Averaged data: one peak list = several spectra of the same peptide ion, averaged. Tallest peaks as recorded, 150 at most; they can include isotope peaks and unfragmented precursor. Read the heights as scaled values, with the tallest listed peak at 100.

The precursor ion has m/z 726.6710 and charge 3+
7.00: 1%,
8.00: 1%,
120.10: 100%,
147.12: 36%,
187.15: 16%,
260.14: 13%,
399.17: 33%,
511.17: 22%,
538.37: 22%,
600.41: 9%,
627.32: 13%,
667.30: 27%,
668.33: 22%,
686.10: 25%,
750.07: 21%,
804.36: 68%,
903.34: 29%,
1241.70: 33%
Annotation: y1 147.12, y4 538.37, y5 667.30, y6 804.36, b4-H2O 399.17, b6-H2O 627.32, a3 260.14, y7 or b8-NH3 903.34, imm. F 120.10
Best candidate: ESAEEVFQQNLVHEEDFK (fairly confident)
Modifications: none
Calculated monoisotopic mass: 2176.9913 Da
Backbone bonds with an ion: 4 of 17

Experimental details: This sample is of Zea mays origin. The fragments were produced by HCD. Fragments were measured at unit resolution, so match them within 0.5 m/z.